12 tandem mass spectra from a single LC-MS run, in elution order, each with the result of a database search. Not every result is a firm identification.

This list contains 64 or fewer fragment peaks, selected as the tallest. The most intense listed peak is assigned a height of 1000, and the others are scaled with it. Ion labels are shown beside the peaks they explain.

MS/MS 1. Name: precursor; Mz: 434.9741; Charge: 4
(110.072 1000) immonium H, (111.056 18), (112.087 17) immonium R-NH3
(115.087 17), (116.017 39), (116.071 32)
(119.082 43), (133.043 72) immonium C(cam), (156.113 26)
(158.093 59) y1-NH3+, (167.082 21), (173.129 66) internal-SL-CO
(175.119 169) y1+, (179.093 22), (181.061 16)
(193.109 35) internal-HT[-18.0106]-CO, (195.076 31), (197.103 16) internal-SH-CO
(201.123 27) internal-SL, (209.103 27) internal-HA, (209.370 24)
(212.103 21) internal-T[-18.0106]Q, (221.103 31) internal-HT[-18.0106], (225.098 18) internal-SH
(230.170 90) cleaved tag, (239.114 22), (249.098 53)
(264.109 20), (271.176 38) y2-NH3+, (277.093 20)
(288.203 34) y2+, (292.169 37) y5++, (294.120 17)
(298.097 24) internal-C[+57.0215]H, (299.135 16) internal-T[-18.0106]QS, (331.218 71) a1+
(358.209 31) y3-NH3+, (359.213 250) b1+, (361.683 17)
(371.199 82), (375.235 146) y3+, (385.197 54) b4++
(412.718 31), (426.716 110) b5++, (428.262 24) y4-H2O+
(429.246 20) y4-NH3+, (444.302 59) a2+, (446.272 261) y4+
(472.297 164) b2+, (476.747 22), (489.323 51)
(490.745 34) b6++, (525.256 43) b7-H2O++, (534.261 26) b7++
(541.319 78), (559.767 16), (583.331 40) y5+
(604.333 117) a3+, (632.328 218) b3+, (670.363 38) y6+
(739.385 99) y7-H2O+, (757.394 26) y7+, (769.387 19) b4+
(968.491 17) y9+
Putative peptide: [+229.1629]-ELC[+57.0215]HT[-18.0106]QSSHASLR
How sure: 85%
Mods: a TMT 6/10/11-plex tag on the N-terminus, carbamidomethylation on C3 and dehydration on T5 | Share of listed intensity explained: 84%

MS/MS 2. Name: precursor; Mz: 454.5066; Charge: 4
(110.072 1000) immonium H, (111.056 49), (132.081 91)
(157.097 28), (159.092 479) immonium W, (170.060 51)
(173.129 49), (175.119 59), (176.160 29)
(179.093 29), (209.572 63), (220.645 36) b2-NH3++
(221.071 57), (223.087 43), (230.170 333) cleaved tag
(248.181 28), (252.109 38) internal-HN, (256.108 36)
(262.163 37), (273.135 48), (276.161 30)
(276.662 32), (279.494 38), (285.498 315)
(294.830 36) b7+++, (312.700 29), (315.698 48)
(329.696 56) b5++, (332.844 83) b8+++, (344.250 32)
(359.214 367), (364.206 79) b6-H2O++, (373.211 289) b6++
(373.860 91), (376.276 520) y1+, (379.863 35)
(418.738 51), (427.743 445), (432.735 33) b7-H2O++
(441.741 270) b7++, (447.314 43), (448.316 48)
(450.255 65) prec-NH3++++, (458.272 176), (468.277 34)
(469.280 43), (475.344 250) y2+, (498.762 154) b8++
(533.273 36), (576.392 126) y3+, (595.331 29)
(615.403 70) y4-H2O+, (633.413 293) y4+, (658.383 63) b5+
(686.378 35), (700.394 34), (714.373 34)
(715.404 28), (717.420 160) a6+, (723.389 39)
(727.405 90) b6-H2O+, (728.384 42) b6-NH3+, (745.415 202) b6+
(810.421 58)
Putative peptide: [+229.1629]-R[+14.0157]GGSGSHNWGTVK[+229.1629]
How sure: 85%
Mods: a TMT 6/10/11-plex tag on the N-terminus, methylation on R1 and a TMT 6/10/11-plex tag on K13 | Share of listed intensity explained: 63%

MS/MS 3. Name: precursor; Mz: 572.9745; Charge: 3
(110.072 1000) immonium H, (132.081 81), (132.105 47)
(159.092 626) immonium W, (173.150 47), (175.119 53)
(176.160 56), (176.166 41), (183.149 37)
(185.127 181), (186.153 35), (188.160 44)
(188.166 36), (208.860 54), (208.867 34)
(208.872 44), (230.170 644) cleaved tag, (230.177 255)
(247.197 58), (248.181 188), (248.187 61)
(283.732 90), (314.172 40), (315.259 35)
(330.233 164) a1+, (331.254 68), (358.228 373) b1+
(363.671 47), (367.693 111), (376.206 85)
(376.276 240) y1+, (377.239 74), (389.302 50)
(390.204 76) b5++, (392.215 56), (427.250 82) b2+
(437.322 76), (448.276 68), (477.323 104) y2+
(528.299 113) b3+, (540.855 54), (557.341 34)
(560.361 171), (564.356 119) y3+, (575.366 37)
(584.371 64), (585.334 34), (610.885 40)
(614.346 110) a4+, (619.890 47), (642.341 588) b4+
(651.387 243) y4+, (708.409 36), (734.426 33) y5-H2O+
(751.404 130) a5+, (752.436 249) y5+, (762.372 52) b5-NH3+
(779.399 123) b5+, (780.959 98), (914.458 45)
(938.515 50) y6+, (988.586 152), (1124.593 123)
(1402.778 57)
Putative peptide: [+229.1629]-QS[-18.0106]TNHWTSSTK[+229.1629]
How sure: 80%
Lower-ranked matches: [+229.1629]-QST[-18.0106]NHWTSSTK[+229.1629] 5%
Too few site-determining ions to place the modification firmly.

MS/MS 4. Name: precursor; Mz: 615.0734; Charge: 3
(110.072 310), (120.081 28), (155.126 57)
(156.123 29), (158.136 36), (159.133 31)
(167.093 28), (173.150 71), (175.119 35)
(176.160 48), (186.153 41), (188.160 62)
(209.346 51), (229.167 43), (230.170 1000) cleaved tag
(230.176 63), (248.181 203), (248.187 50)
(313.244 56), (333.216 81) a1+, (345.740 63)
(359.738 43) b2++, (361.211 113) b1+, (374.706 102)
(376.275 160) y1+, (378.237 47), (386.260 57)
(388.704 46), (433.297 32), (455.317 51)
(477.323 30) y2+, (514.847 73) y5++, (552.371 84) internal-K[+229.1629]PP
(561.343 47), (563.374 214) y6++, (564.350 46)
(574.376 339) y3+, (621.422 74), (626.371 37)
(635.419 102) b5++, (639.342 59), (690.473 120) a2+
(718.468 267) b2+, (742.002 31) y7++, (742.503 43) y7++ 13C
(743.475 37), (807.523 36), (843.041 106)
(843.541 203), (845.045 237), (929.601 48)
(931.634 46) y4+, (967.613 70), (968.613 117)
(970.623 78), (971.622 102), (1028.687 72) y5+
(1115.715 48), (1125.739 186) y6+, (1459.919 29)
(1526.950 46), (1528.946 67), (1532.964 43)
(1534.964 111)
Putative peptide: [+229.1629]-MK[+229.1629]PPK[+229.1629]PTK[+229.1629]
How sure: 99%
Mods: a TMT 6/10/11-plex tag on the N-terminus, a TMT 6/10/11-plex tag on K2, a TMT 6/10/11-plex tag on K5 and a TMT 6/10/11-plex tag on K8 | Share of listed intensity explained: 48%

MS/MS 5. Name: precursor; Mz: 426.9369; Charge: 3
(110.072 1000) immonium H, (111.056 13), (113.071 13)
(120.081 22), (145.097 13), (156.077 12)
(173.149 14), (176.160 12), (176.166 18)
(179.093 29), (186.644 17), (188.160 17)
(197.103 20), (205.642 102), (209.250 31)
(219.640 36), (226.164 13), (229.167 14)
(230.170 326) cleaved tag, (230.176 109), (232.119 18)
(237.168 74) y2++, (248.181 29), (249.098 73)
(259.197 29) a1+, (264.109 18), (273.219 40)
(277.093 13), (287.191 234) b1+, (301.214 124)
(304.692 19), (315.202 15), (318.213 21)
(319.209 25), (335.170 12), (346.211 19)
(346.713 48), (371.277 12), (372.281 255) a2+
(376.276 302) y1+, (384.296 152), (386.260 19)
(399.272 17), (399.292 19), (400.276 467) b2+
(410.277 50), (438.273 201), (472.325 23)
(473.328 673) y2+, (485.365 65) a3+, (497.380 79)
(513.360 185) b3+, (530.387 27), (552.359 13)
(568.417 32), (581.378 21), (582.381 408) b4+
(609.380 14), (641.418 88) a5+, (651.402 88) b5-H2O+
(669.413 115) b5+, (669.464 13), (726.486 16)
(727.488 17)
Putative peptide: [+229.1629]-GILS[-18.0106]SHPK[+229.1629]
How sure: 65%
Lower-ranked matches: [+229.1629]-GILSS[-18.0106]HPK[+229.1629] 20%
Too few site-determining ions to place the modification firmly.

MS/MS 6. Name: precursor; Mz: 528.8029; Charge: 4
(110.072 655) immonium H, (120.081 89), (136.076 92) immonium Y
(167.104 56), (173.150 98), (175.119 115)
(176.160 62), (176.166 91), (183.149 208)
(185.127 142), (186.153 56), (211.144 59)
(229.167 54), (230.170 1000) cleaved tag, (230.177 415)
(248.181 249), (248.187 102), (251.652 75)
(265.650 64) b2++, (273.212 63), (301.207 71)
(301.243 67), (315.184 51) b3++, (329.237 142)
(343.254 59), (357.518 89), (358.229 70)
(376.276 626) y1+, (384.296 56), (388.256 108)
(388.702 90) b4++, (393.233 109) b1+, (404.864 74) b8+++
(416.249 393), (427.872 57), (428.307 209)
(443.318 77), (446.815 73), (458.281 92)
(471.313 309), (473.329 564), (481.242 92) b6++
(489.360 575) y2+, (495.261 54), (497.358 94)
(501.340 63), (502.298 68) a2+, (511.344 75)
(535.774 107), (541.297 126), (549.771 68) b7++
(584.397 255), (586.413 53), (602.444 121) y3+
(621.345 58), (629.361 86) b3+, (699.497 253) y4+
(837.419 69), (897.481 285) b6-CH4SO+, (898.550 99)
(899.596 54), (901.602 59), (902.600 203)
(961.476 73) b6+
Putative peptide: [+229.1629]-YHVM[+15.9949]ANHNSLPILK[+229.1629] selected as M+1
How sure: 99%
Mods: a TMT 6/10/11-plex tag on the N-terminus, oxidation on M4 and a TMT 6/10/11-plex tag on K14 | Share of listed intensity explained: 43%

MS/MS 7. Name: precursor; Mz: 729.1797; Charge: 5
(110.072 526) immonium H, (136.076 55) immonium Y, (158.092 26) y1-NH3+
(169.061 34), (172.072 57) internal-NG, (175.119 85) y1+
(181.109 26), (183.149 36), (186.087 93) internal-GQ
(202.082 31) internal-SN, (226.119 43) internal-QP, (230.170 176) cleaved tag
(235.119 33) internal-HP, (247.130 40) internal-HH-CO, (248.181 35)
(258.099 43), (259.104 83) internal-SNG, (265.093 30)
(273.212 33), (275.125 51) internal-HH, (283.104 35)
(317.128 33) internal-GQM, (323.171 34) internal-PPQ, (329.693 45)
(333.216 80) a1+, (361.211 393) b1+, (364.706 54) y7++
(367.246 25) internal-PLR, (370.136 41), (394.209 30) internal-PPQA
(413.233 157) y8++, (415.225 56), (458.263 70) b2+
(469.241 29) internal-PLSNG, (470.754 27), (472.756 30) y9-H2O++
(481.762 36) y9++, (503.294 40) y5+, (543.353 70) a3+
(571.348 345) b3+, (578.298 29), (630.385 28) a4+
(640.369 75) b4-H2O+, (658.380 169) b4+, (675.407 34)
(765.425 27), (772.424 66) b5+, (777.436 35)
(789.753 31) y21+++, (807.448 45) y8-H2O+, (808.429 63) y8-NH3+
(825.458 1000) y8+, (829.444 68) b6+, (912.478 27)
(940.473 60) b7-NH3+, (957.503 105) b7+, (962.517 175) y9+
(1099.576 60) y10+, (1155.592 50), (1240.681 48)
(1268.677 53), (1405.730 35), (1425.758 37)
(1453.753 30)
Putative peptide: [+229.1629]-MPLSNGQMGQPLRPQANYSQIHHPPQASVAR selected as M+2
How sure: 90%
Mods: a TMT 6/10/11-plex tag on the N-terminus | Share of listed intensity explained: 85%

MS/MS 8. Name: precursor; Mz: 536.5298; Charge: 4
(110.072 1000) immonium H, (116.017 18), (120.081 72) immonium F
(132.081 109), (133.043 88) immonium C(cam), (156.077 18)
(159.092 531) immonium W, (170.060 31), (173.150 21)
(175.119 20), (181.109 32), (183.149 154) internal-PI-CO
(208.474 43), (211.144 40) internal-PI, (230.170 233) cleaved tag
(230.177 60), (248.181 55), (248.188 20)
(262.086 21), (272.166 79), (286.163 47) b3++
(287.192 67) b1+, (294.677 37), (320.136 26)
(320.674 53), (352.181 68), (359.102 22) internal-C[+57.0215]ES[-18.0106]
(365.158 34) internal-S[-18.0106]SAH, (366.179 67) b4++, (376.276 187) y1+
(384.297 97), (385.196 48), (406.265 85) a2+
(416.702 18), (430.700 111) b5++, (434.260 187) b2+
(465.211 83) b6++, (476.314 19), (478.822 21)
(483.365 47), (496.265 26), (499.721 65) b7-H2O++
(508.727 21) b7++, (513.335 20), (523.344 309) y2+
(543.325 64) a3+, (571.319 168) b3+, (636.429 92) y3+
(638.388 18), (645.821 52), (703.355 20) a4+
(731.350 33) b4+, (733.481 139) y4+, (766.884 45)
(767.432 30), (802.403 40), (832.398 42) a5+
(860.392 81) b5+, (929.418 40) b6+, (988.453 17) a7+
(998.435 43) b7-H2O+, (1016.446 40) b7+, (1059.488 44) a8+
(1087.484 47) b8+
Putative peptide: [+229.1629]-GFHC[+57.0215]ES[-18.0106]SAHWPIFK[+229.1629]
How sure: 80%
Lower-ranked matches: [+229.1629]-GFHC[+57.0215]ESS[-18.0106]AHWPIFK[+229.1629] 5%
Too few site-determining ions to place the modification firmly.

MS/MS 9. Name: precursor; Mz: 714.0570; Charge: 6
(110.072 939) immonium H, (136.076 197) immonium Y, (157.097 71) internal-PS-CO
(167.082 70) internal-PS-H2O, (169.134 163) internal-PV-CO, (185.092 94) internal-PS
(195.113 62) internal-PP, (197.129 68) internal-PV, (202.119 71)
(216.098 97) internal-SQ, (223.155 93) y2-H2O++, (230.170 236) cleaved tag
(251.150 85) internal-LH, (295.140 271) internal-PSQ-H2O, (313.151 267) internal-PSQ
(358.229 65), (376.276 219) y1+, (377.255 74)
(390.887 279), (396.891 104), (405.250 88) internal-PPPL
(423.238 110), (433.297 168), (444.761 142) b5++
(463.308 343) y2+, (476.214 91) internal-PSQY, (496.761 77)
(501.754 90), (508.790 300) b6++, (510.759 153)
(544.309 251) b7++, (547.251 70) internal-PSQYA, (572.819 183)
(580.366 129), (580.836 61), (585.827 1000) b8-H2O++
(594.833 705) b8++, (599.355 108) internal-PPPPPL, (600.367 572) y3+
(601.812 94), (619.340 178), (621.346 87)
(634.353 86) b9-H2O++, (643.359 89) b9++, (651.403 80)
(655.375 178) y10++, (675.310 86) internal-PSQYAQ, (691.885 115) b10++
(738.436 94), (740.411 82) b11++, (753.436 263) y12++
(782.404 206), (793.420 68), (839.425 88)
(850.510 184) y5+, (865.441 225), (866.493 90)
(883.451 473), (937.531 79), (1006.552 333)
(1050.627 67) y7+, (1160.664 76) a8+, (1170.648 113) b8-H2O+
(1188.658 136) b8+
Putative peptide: [+229.1629]-RYEPIQATPPPPPLPSQYAQPSQPVTSASLHIHSK[+229.1629] selected as M+1
How sure: 40%
Lower-ranked matches: [+229.1629]-RYEPIQATPPPPPLPSQYAQPSQ[+0.9840]PVTSASLHIHSK[+229.1629] 15%; [+229.1629]-RYEPIQATPPPPPLPSQ[+0.9840]YAQPSQPVTSASLHIHSK[+229.1629] 15%; [+229.1629]-RYEPIQATPPPPPLPSQYAQ[+0.9840]PSQPVTSASLHIHSK[+229.1629] 15%
Either deamidation, or the instrument picked a heavier isotope.

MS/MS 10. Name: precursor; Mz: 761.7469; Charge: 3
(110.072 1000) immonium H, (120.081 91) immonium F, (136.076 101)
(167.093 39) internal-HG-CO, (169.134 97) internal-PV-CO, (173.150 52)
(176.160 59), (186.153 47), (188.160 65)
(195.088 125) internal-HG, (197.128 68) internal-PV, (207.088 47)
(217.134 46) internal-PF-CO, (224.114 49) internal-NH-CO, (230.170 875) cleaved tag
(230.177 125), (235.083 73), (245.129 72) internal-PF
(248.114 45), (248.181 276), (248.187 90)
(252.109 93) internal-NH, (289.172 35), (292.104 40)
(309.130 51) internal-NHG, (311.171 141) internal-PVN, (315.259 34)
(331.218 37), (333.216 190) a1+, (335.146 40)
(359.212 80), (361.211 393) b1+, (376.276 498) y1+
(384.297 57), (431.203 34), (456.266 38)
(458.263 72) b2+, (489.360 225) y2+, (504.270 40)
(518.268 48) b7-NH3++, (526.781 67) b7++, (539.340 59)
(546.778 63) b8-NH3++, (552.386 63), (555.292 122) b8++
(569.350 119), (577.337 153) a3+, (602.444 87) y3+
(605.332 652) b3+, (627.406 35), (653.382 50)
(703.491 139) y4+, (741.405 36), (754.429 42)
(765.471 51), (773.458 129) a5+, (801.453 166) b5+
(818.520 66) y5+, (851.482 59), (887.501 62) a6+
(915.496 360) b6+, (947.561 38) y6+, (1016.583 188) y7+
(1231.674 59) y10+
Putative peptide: [+229.1629]-MPFPVNHGASS[-18.0106]EDTLLK[+229.1629]
How sure: 85%
Mods: a TMT 6/10/11-plex tag on the N-terminus, dehydration on S11 and a TMT 6/10/11-plex tag on K17 | Share of listed intensity explained: 77%

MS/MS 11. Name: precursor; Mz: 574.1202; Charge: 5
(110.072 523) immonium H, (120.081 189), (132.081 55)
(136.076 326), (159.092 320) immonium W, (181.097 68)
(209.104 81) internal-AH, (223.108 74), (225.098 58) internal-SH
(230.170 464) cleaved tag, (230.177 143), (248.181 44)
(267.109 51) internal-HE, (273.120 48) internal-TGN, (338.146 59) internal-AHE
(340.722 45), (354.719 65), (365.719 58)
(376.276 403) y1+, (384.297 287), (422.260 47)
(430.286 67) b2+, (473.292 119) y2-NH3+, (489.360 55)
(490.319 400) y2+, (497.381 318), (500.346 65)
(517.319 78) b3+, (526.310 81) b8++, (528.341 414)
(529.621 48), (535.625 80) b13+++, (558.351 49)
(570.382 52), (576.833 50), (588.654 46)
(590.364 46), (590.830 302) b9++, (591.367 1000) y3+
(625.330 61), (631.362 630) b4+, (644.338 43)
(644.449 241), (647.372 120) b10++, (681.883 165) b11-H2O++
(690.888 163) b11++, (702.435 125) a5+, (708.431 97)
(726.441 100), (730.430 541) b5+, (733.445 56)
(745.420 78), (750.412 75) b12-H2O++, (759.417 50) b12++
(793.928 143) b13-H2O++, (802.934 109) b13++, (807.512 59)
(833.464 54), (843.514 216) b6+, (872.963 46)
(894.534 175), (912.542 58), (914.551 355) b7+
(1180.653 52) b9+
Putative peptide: [+229.1629]-SLSNVIAHEISHSWTGNLVTNK[+229.1629] selected as M+1
How sure: 99%
Mods: a TMT 6/10/11-plex tag on the N-terminus and a TMT 6/10/11-plex tag on K22 | Share of listed intensity explained: 66%

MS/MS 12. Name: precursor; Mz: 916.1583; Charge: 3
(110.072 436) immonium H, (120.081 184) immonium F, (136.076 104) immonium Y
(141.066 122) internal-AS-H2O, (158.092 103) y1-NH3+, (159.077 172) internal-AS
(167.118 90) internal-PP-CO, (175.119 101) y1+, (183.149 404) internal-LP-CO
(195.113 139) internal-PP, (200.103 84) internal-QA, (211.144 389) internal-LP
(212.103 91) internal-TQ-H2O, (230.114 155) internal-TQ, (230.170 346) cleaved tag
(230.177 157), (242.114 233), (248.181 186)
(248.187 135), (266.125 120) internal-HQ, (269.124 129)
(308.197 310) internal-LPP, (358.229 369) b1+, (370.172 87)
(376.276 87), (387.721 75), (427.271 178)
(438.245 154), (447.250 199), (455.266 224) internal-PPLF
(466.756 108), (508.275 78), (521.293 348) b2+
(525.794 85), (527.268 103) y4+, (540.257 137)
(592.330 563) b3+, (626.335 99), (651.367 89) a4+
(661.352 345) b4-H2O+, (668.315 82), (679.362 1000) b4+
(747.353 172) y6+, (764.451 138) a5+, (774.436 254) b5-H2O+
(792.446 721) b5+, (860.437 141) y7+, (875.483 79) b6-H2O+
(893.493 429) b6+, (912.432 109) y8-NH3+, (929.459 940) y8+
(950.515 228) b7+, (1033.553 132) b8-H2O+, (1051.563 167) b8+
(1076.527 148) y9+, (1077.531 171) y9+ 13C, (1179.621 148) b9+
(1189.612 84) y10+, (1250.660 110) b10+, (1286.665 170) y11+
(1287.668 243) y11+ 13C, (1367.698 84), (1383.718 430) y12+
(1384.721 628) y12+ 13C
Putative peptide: [+229.1629]-QYASLTGTQALPPLFS[-18.0106]LGYHQSR
How sure: 90%
Mods: a TMT 6/10/11-plex tag on the N-terminus and dehydration on S16 | Share of listed intensity explained: 84%

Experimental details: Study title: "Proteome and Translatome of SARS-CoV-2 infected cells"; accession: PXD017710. Organism(s): Homo sapiens. Recorded for this sample: run type: fraction series; material: cells; fraction: 8. Digestion of the proteins employed trypsin. Instrument = Q Exactive HF; fragmentation = HCD.